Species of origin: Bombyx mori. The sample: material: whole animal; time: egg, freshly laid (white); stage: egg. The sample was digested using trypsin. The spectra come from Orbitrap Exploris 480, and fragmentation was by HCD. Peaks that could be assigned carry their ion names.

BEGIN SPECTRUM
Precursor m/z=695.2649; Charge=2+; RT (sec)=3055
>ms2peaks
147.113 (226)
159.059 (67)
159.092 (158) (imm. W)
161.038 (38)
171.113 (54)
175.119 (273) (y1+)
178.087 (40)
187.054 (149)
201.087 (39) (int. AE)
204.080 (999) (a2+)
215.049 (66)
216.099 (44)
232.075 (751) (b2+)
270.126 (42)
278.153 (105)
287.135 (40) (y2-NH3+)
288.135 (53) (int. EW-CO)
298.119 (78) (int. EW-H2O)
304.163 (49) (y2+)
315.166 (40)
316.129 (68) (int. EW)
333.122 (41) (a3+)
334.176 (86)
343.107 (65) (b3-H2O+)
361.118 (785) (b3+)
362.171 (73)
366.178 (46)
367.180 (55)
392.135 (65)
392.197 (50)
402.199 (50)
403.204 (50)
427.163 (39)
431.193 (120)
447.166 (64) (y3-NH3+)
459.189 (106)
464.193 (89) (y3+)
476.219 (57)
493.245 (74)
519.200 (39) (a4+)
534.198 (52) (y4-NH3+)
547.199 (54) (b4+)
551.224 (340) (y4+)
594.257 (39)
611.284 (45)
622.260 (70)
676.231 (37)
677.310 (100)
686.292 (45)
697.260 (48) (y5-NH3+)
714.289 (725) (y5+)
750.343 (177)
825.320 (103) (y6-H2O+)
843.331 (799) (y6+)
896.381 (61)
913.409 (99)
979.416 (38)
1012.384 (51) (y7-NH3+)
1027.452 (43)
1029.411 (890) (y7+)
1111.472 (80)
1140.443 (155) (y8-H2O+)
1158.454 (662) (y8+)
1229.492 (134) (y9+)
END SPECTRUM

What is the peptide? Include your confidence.
C(cam)AEWEYSC(cam)ER [very high]